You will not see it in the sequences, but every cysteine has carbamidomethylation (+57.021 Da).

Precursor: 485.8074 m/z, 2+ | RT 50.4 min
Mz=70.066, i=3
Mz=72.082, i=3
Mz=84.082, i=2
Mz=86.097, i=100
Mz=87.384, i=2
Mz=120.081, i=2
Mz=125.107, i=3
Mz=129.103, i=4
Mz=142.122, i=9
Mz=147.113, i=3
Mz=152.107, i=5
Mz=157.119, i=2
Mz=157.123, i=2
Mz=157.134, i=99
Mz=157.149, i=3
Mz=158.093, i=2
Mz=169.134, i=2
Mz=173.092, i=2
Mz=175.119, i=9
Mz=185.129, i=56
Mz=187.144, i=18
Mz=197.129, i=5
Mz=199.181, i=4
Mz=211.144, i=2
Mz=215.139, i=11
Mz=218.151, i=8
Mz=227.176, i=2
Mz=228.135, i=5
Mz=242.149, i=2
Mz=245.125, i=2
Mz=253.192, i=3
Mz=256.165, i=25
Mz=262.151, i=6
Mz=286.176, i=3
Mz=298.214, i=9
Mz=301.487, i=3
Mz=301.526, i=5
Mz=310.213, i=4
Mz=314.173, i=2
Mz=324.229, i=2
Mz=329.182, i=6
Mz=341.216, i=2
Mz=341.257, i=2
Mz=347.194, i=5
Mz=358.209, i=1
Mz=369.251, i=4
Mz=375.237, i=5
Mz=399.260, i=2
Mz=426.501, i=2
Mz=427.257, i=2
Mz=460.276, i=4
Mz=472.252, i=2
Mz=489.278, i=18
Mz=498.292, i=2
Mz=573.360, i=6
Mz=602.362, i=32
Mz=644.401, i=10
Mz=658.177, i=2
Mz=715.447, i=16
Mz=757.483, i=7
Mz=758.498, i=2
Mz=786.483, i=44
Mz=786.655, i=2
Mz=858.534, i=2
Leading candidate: AIALLNLSR
Probability: 99%
Elemental formula: C43H79N13O12 | Calculated mass: 969.5971 Da | Share of listed intensity explained: 73% | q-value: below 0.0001 | Observed mass: 969.600 Da
Fragment annotation:
86.097  imm(L/I)
157.134  a2
158.093  y1-NH3
175.119  y1
185.129  b2
199.181  int LL-CO
227.176  int LL
228.135  int LN
245.125  y2-NH3
256.165  b3
262.151  y2
298.214  int IAL
341.216  int LLN
341.257  a4
358.209  y3-NH3
369.251  b4
375.237  y3
472.252  y4-NH3
489.278  y4
602.362  y5
715.447  y6
786.483  y7

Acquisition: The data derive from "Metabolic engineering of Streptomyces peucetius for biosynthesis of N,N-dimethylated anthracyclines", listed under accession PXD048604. The sample originates from Streptomyces peucetius subsp. caesius. enzyme=trypsin. Instrument: Q Exactive HF, HCD.